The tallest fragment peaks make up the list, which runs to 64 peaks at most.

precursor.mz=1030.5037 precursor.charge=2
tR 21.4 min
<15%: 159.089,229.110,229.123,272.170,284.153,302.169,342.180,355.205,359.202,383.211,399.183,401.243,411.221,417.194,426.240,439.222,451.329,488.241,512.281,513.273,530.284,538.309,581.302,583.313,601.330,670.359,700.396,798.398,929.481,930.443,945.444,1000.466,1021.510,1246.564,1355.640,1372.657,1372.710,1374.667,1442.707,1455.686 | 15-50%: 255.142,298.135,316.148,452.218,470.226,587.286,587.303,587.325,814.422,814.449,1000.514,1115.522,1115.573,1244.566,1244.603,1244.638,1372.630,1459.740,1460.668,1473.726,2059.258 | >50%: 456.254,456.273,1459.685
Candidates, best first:
1. LDSLTASQEDADNIMPSPR (firm, 99%)
Mass error: +19.4 ppm | Share of listed intensity explained: 37% | Bond coverage: 11 of 18 | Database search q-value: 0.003 | Measured neutral mass: 2058.993 Da | Order not shown by the fragments: L1-S3, L4-T5, D10-D12, N13-I14, P18-R19
Peak annotations: 272.17 [y2], 359.20 [y3], 456.25 [y4], 587.30 [y5], 814.42 [y7], 1115.52 [y10], 1244.57 [y11], 1372.63 [y12], 316.15 [b3], 530.28 [b5], 601.33 [b6], 945.44 [b9], 1246.56 [b12], 255.14 [y2-NH3], 342.18 [y3-NH3], 439.22 [y4-NH3], 298.14 [b3-H2O], 411.22 [b4-H2O], 512.28 [b5-H2O], 583.31 [b6-H2O], 798.40 [b8-H2O], 1455.69 [b14-H2O]

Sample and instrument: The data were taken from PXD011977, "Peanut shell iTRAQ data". The sample comes from Arachis hypogaea. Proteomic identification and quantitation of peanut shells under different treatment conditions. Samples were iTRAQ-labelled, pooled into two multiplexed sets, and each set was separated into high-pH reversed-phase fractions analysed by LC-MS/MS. Conditions of this sample: run type: fraction series; material: shell; extract: high-pH reversed-phase peptide fraction; itraq channels: mixed treatment conditions. Protease used: trypsin. MS instrument: TripleTOF 5600.